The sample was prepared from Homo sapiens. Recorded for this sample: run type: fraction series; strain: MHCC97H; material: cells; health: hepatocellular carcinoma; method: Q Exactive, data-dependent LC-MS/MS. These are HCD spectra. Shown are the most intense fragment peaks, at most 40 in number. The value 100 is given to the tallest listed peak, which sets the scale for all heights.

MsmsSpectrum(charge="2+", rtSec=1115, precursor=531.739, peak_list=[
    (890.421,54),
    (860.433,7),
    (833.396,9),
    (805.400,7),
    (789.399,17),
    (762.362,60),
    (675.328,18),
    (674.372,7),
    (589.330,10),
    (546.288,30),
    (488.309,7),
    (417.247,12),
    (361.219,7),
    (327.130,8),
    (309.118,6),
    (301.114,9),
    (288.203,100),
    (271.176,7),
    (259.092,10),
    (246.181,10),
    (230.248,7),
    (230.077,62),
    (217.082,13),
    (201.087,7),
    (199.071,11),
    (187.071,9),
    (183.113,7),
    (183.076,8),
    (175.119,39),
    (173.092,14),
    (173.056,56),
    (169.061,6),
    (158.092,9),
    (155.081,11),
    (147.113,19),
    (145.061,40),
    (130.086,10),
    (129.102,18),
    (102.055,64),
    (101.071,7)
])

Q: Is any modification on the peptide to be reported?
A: Yes; carbamylation on the N-terminus.

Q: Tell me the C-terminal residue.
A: Arginine, i.e. R.

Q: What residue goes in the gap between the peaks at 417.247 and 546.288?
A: Difference 129.041, in line with glutamate (E) (residue mass 129.043).

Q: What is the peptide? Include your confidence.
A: [+43.0058]-EGASEEEIR (prob. 99%)

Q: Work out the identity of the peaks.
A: 102.055 immonium E; 145.061 a1; 158.092 y1-17; 173.056 b1; 175.119 y1; 199.071 internal SE-18; 217.082 internal SE; 230.077 b2; 259.092 internal EE; 271.176 y2-17; 288.203 y2; 301.114 b3; 417.247 y3; 546.288 y4; 675.328 y5; 762.362 y6; 833.396 y7; 890.421 y8

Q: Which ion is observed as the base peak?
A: The identity of the m/z 288.203 peak is y2: the last 2 residues (IR), charge 1+.

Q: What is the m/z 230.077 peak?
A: Peak at m/z 230.077, assigned b2: the first 2 residues (EG), charge 1+.